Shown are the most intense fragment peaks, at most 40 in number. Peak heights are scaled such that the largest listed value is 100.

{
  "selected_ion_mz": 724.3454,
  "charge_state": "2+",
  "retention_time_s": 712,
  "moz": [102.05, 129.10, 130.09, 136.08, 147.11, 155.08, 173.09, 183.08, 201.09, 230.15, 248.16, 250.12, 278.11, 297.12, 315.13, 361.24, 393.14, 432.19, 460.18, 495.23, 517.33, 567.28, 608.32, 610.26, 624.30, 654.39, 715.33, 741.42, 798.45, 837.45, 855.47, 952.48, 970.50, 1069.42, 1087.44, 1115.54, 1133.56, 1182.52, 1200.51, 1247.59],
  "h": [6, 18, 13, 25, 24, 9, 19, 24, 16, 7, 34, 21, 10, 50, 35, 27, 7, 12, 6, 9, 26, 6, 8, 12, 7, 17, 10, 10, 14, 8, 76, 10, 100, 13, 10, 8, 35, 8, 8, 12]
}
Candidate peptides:
* EANYDGGSHGVLTK [99%]
Mods: none
Formula: C61H94N18O23
Monoisotopic mass: 1446.6739 Da
Error: +1.6 ppm
Intensity explained: 94%
From protein: Catalase-peroxidase (katG, A0A8S8ZXI8)
Protein's organism: Sordaria macrospora
Precursor neutral mass: 1446.676 Da
Specificity: one end was not made by the enzyme
Assignments: a1 at 102.05; y1-H2O at 129.10; y1-NH3 at 130.09; imm Y at 136.08; y1 at 147.11; a2 at 173.09; b2-H2O at 183.08; b2 at 201.09; y2-H2O at 230.15; y2 at 248.16; int NY-CO at 250.12; int NY at 278.11; b3-H2O at 297.12; b3 at 315.13; y3 at 361.24; int NYD at 393.14; b4-H2O at 460.18; y5 at 517.33; y11++ at 567.28; y12++ at 624.30; y6 at 654.39; prec-H2O++ at 715.33; y7 at 741.42; y8 at 798.45; y9-H2O at 837.45; y9 at 855.47; y10-H2O at 952.48; y10 at 970.50; b11-H2O at 1069.42; b11 at 1087.44; y11-H2O at 1115.54; y11 at 1133.56; b12-H2O at 1182.52; b12 at 1200.51; y12 at 1247.59

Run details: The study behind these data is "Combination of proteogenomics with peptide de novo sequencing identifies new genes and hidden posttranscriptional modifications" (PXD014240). The analysed material came from Sordaria macrospora. Sample details: strain: R19027 (wild type); genotype: wild type; genome: PRJNA391581; material: mycelium; time: 7 days; medium: BMM liquid medium; method: trypsin digestion, pH 8. Proteolysis: trypsin.